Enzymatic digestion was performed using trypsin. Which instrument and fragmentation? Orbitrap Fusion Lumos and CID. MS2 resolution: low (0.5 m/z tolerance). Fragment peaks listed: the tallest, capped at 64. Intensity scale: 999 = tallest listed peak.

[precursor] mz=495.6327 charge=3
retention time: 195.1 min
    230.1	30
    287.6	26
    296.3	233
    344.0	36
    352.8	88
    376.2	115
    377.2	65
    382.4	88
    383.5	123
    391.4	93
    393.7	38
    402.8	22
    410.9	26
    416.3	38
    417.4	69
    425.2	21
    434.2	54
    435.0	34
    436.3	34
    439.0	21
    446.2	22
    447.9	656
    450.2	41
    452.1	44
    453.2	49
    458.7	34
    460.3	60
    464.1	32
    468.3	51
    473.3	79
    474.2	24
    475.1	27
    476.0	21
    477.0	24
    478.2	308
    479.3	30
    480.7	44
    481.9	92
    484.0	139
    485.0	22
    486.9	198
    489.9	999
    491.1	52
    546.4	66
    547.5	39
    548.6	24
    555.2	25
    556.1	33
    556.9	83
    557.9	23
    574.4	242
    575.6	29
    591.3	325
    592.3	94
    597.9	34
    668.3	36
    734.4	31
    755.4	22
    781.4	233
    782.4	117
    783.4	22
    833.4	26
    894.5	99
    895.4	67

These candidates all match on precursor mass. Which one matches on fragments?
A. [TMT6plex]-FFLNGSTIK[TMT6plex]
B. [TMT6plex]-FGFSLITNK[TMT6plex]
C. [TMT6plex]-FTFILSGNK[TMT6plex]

B

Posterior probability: 99%
Fragment ions:
489.9 prec-H2O+++
447.9 b6++
591.3 y3+
296.3 y3++
781.4 b5+
782.4 b5+ 13C
376.2 y1+
894.5 b6+
592.3 y3+ 13C
391.4 b5++
352.8 y4++
382.4 b5-H2O++
895.4 b6+ 13C
434.2 b2+
668.3 b4+